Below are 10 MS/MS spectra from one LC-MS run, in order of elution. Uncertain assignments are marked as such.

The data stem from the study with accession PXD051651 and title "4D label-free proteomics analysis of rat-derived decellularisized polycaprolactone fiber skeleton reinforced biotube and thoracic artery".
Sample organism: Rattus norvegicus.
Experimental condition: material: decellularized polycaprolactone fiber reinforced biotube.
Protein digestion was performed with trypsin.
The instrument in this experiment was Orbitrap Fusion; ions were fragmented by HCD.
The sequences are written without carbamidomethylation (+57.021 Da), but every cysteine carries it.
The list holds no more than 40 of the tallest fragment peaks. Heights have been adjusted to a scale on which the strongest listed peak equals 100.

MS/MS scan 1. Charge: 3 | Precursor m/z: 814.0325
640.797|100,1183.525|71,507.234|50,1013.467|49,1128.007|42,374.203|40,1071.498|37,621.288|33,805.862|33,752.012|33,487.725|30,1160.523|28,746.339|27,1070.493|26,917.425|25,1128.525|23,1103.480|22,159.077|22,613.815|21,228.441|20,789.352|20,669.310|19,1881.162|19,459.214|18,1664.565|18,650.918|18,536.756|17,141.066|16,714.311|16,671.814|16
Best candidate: GEP(ox)GPQGHAGAQGPP(ox)GPP(ox)GNNGSP(ox)GGK, probability 35%
Observed mass: 2439.076 Da
Fragment assignments: 374.203 (y4) | 746.339 (y8) | 1013.467 (y11) | 507.234 (y11²⁺) | 1070.493 (y12) | 1183.525 (y13) | 640.797 (y14²⁺) | 669.310 (y15²⁺) | 752.012 (y25³⁺) | 1103.480 (b12) | 1160.523 (b13) | 714.311 (b16²⁺) | 159.077 (a2)

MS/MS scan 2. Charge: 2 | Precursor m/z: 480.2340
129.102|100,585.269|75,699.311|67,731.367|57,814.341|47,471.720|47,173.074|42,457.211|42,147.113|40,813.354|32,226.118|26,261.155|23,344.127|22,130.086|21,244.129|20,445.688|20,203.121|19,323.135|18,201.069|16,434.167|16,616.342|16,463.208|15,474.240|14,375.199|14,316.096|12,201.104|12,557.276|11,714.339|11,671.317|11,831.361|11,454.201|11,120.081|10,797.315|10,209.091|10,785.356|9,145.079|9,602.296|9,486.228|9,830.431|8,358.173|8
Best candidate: unassigned
Observed mass: 958.453 Da

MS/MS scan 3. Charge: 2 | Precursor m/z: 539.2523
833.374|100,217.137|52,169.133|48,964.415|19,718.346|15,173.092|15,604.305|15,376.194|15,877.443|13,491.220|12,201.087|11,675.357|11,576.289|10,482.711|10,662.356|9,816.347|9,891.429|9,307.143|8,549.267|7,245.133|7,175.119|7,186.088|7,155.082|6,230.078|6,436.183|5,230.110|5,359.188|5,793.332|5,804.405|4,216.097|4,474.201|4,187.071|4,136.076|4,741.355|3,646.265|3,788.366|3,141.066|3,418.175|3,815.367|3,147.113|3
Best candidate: LMN(deam)NLDSNR, probability 98%
Theoretical neutral mass: 1076.4921 Da | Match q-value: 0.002 | Observed mass: 1076.490 Da
Fragment assignments: 175.119 (y1) | 376.194 (y3) | 491.220 (y4) | 604.305 (y5) | 718.346 (y6) | 833.374 (y7) | 964.415 (y8) | 482.711 (y8²⁺) | 245.133 (b2) | 474.201 (b4) | 815.367 (y7-H2O) | 816.347 (y7-NH3) | 217.137 (a2) | 230.078 (int N(deam)N)

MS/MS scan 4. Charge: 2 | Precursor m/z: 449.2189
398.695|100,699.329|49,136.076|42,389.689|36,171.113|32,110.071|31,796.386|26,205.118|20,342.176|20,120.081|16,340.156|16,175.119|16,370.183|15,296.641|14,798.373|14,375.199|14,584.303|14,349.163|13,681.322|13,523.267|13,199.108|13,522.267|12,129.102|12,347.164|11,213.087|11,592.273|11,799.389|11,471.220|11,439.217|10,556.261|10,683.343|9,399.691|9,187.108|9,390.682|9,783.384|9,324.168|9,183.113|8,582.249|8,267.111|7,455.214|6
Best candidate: TPDLEHSV, probability 99%
Theoretical neutral mass: 896.4240 Da | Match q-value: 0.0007 | Observed mass: 896.423 Da
Fragment assignments: 205.118 (y2) | 342.176 (y3) | 471.220 (y4) | 584.303 (y5) | 699.329 (y6) | 796.386 (y7) | 398.695 (y7²⁺) | 199.108 (b2) | 556.261 (b5) | 347.164 (b6²⁺) | 390.682 (b7²⁺) | 187.108 (y2-H2O) | 324.168 (y3-H2O) | 681.322 (y6-H2O) | 389.689 (y7-H2O²⁺) | 171.113 (a2) | 213.087 (int PD) | 267.111 (int EH) | 455.214 (int PDLE) | 592.273 (int PDLEH) | 110.071 (imm(H))

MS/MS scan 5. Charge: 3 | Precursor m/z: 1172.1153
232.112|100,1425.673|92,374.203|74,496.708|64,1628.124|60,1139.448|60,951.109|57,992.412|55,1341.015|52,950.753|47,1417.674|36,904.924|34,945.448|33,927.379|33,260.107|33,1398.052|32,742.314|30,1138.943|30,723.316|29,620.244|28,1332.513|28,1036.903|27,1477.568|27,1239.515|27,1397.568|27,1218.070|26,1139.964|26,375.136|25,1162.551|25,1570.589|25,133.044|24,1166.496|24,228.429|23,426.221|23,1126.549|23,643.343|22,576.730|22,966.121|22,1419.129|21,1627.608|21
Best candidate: CVDGQCICEDGFTGSDCAELSCPGDCHGHGR selected as M+1, probability 85%
Theoretical neutral mass: 3512.3003 Da | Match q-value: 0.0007 | Observed mass: 3513.324 Da (M+1 peak)
Fragment assignments: 426.221 (y4) | 723.316 (y6) | 992.412 (y9) | 496.708 (y9²⁺) | 576.730 (y10²⁺) | 620.244 (y11²⁺) | 1036.903 (y19²⁺) | 1138.943 (y21²⁺) | 1341.015 (y24²⁺) | 1477.568 (y26²⁺) | 1627.608 (y29²⁺) | 260.107 (b2) | 375.136 (b3) | 133.044 (a1) | 232.112 (a2) | 1139.448 (y21²⁺ M+1)

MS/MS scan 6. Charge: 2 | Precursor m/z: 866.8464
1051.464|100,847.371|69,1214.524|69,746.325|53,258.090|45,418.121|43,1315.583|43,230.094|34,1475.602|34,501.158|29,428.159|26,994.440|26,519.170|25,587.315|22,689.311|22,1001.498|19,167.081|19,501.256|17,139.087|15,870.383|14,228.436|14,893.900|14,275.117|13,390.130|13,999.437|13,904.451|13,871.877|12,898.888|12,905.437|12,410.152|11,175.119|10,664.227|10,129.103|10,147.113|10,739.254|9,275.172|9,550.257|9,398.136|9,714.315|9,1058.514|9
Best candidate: (+26)-CACTYGFTGPQCER, probability 90%
Theoretical neutral mass: 1731.6803 Da | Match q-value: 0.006 | Observed mass: 1731.678 Da
Fragment assignments: 175.119 (y1) | 689.311 (y5) | 746.325 (y6) | 847.371 (y7) | 994.440 (y8) | 1051.464 (y9) | 1214.524 (y10) | 1315.583 (y11) | 1475.602 (y12) | 258.090 (b2) | 418.121 (b3) | 519.170 (b4) | 739.254 (b6) | 501.158 (b4-H2O) | 664.227 (b5-H2O) | 230.094 (a2) | 390.130 (a3)

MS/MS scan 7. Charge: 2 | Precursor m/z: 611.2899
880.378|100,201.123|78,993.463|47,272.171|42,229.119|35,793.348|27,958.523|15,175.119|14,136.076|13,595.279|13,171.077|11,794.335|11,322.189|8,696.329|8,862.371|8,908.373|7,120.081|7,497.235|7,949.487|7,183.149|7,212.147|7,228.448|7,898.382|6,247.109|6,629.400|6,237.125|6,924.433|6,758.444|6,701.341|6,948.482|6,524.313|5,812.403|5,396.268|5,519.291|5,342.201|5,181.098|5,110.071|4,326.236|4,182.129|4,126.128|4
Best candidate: DIISD(-h2o)TSGEFR, probability 75%; or DIIS(-h2o)DTSGEFR, probability 5%; or DIISDT(-h2o)SGEFR, probability 5%
Observed mass: 1220.565 Da
Fragment assignments under the best match: 175.119 (y1) | 322.189 (y2) | 595.279 (y5) | 696.329 (y6) | 793.348 (y7) | 880.378 (y8) | 993.463 (y9) | 497.235 (y9²⁺) | 229.119 (b2) | 342.201 (b3) | 862.371 (y8-H2O) | 201.123 (a2) | 120.081 (imm(F))

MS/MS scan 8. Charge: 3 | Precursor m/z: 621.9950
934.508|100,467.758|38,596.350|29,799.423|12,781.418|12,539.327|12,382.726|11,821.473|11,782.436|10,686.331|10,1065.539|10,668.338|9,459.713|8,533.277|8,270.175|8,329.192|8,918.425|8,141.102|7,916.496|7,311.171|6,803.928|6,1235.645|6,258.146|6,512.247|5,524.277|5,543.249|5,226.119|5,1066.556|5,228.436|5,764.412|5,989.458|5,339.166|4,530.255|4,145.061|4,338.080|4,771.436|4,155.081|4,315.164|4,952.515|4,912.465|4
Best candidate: SGLGSQVGLMP(ox)GS(-h2o)VGPIGPR, probability 90%
Theoretical neutral mass: 1862.9673 Da | Observed mass: 1862.963 Da
Fragment assignments: 329.192 (y3) | 539.327 (y5) | 596.350 (y6) | 382.726 (y8²⁺) | 821.473 (y9) | 934.508 (y10) | 467.758 (y10²⁺) | 1065.539 (y11) | 533.277 (y11²⁺) | 1235.645 (y13) | 803.928 (y17²⁺) | 145.061 (b2) | 258.146 (b3) | 315.164 (b4) | 530.255 (b6) | 799.423 (b9) | 916.496 (y10-H2O) | 524.277 (y11-H2O²⁺) | 512.247 (b6-H2O) | 668.338 (b8-H2O) | 781.418 (b9-H2O) | 912.465 (b10-H2O) | 771.436 (a9) | 155.081 (int GP) | 226.119 (int GS(-h2o)V) | 339.166 (int P(ox)GS(-h2o)V)

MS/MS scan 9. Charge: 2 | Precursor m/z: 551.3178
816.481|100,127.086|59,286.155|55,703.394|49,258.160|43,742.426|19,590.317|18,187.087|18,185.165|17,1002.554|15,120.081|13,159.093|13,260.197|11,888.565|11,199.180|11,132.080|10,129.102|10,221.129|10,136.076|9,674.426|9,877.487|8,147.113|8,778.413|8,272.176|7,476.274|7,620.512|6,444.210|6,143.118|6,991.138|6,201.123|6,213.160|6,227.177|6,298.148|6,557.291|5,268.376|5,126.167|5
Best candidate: VWILNTDLK, probability 99%
Theoretical neutral mass: 1100.6230 Da | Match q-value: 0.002 | Observed mass: 1100.621 Da
Fragment assignments: 147.113 (y1) | 260.197 (y2) | 476.274 (y4) | 590.317 (y5) | 703.394 (y6) | 816.481 (y7) | 1002.554 (y8) | 286.155 (b2) | 129.102 (y1-H2O) | 258.160 (a2) | 199.180 (int IL-CO) | 227.177 (int IL) | 444.210 (int LNTD) | 159.093 (imm(W))

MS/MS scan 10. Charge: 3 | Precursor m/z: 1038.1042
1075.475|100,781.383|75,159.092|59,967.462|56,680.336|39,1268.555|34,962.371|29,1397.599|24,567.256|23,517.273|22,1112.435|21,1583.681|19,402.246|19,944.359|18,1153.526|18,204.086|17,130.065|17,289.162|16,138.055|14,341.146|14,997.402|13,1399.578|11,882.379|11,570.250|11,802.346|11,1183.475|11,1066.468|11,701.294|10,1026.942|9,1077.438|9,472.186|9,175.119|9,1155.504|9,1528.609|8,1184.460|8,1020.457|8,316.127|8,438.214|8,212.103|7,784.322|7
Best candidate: AASPNEMTCPPGWEWEDDAWTYDINR selected as M+1, probability 99%
Theoretical neutral mass: 3110.2811 Da | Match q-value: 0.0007 | Observed mass: 3111.291 Da (M+1 peak)
Fragment assignments: 175.119 (y1) | 289.162 (y2) | 402.246 (y3) | 517.273 (y4) | 680.336 (y5) | 781.383 (y6) | 967.462 (y7) | 1153.526 (y9) | 1268.555 (y10) | 1397.599 (y11) | 1583.681 (y12) | 1026.942 (y16²⁺) | 1075.475 (y17²⁺) | 570.250 (b6) | 701.294 (b7) | 802.346 (b8) | 962.371 (b9) | 1399.578 (b13) | 1528.609 (b14) | 1066.468 (y17-H2O²⁺) | 212.103 (b3-H2O) | 784.322 (b8-H2O) | 944.359 (b9-H2O) | 316.127 (int WE) | 341.146 (int PNE) | 438.214 (int PPGW) | 472.186 (int PNEM) | 567.256 (int PPGWE) | 159.092 (imm(W))